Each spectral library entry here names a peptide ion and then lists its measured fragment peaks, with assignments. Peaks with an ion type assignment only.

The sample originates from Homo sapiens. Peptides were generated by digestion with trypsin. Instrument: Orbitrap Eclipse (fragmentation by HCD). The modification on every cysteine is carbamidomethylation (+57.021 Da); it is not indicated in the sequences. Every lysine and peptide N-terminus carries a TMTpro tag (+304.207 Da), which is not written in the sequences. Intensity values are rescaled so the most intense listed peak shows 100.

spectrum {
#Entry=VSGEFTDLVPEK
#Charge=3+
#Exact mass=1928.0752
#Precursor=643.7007
Product m/z  rel_int      assignment
120.081      48           F immonium
187.071      2            int GE
199.107      9            int PE-CO
217.082      5            int TD
227.102      5            int PE
231.112      13           int FT-H2O
249.123      2            int FT
274.103      3            int SGE
305.214      14           intact tag
339.211      35           y3++
346.139      9            int FTD-H2O
364.150      4            int FTD
376.288      7            a1
404.282      33           b1
451.320      59           y1
491.315      13           b2
548.336      16           b3
562.351      6            y2-H2O
580.362      36           y2
649.383      6            a4
677.377      100          b4
677.415      95           y3
776.483      4            y4
796.451      4            a5
824.446      21           b5
925.493      4            b6
1022.509     3            b7-H2O
1040.520     85           b7
1125.607     2            a8
1153.604     11           b8
}
Chance of being right: 99%

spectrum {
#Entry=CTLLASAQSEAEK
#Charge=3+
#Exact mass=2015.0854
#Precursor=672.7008
Product m/z  rel_int      assignment
159.076      7            int AS
183.075      3            int EA-H2O
189.086      3            int SE-CO
198.086      6            int QS-H2O
199.070      6            int SE-H2O
200.102      6            int AQ
201.086      4            int EA
216.097      3            int QS
217.081      6            int SE
269.123      4            int SAQ-H2O
270.107      4            int SEA-H2O
287.134      6            int SAQ
288.118      3            int SEA
305.213      8            intact tag
451.318      55           y1
465.243      11           b1
489.263      4            y6-H2O++
548.280      7            b2-H2O
562.350      9            y2-H2O
566.291      35           b2
580.360      41           y2
651.396      44           y3
661.364      5            b3-H2O
679.374      100          b3
762.429      4            y4-H2O
764.463      5            a4
780.439      16           y4
792.458      50           b4
863.494      37           b5
867.471      28           y5
932.515      15           b6-H2O
950.525      16           b6
978.505      5            y6-NH3
995.528      4            y6
1003.552     11           b7-H2O
1021.563     8            b7
1149.619     4            b8
}
Chance of being right: 99%

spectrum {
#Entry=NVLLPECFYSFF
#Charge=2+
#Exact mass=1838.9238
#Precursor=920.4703
Product m/z  rel_int      assignment
120.081      35           F immonium
136.076      12           Y immonium
166.086      3            y1
199.107      7            int PE-CO
207.113      18           int SF-CO
217.097      2            int SF-H2O
227.102      20           int PE
233.092      2            int YS-H2O
235.107      3            int SF
251.103      3            int YS
272.070      2            int EC-H2O
280.111      15           int CF-CO
283.144      5            int FY-CO
290.080      2            int EC
305.214      2            intact tag
308.106      6            int CF
311.139      2            int FY
313.154      5            y2
380.160      4            int FYS-H2O
387.133      27           int PEC
391.262      2            a1
398.171      1            int FYS
419.257      29           b1
471.169      3            int CFY
490.330      14           a2
518.325      53           b2
534.202      5            int PECF
603.414      8            a3
614.383      1            b3-NH3
631.409      89           b3
697.266      2            int PECFY
716.498      10           a4
727.466      2            b4-NH3
744.493      100          b4
942.591      1            a6
970.587      8            b6
1102.624     2            a7
1130.617     4            b7
}
Chance of being right: 99%